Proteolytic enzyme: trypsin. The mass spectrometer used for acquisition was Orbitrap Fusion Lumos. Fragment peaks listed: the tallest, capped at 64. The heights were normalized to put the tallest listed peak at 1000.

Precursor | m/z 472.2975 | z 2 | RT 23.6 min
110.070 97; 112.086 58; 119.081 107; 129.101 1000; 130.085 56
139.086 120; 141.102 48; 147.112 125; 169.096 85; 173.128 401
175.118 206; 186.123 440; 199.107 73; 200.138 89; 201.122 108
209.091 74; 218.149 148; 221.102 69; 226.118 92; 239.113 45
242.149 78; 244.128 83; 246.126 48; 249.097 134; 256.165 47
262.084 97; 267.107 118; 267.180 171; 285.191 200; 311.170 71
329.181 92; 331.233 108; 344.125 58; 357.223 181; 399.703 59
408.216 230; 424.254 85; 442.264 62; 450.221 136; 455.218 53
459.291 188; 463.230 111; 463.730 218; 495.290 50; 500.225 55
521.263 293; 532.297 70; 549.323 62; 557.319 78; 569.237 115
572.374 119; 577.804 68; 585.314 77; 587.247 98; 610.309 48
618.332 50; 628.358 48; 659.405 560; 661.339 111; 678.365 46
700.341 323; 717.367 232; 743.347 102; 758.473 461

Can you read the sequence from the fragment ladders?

Taking the precursor at m/z 472.2975 with its charge of 2+, we get a neutral mass of 942.580 Da.

In the y series, reading runs from the C-terminus and begins at water plus a proton (19.018):
y1 147.112: +128.094 = K
y2 218.149: +71.037 = A
y3 331.233: +113.084 = L/I
y(n) 459.291: +128.058 = possibly Q, or A + G (order not shown)
y(n) 572.374: +113.083 = L/I
y(n) 659.405: +87.031 = S
y(n) 758.473: +99.068 = V
From the end of the y ladder to the whole peptide (MH+): 185.11 = possibly G + K (order not shown)

b ladder (N-terminus first), start = proton (1.007):
b2 186.123: +185.116 = possibly G + K (order not shown)
b3 285.191: +99.068 = V

The steps fix <185.116>VSL<128.058>LAK, where a mass stands for residues that they leave open. L stands for leucine or isoleucine, which have the same mass.

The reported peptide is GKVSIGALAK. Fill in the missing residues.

185.116 Da is GK, whose residues add up to 185.116.
128.058 Da is GA, whose residues add up to 128.059.
Whole peptide: calculated 942.586 Da, measured 942.580.

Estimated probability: 0.99
Fragment annotation:
- y1-H2O, 129.101
- y1-NH3, 130.085
- y1, 147.112
- b2-NH3, 169.096
- b2, 186.123
- y2-H2O, 200.138
- y2-NH3, 201.122
- y2, 218.149
- int(IGA), 242.149
- int(ALA), 256.165
- b3-H2O, 267.180
- b3, 285.191
- int(SIGA), 329.181
- y3, 331.233
- y5-NH3, 442.264
- y5, 459.291
- y6, 572.374
- y7, 659.405
- y8, 758.473